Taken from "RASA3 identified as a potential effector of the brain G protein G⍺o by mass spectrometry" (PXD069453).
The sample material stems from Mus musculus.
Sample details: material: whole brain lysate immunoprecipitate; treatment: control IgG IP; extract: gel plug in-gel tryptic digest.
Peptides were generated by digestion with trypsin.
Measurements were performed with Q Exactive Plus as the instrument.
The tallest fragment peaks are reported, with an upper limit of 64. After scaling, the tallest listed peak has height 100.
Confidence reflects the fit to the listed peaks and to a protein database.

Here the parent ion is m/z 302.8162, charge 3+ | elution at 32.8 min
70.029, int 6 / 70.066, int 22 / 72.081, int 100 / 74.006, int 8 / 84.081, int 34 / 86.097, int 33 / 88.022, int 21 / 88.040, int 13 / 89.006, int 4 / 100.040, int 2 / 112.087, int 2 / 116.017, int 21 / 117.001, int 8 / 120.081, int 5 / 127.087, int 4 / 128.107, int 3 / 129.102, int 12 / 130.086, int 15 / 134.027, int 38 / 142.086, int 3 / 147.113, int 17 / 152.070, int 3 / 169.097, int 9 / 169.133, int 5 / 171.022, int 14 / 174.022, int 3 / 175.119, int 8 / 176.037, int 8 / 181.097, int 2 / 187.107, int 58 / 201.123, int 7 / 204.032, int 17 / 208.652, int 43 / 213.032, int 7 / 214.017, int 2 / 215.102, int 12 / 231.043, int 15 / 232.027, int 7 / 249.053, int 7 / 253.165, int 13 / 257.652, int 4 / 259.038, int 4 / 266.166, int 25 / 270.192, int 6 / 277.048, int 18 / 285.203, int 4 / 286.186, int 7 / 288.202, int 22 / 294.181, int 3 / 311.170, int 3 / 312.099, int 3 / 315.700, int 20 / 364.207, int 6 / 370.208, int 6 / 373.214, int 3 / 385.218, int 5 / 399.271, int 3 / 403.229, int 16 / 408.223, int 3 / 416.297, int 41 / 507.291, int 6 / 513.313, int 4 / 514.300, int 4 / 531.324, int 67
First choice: (+42.01)-M(+15.99)ADDLKR (75%)
Precursor neutral mass: 905.427 Da
Labelled peaks: y1 +R (175.12) | y3 +LK (416.30) | y3++ (208.65) | y4 +D (531.32) | y4++ (266.17) | y2-H2O (285.20) | y2-NH3 (286.19) | y3-NH3 (399.27) | y4-H2O (513.31) | y4-NH3 (514.30) | y4-NH3++ (257.65) | imm K-NH3 (84.08) | imm L/I (86.10) | imm D (88.04) | imm R-NH3 (112.09)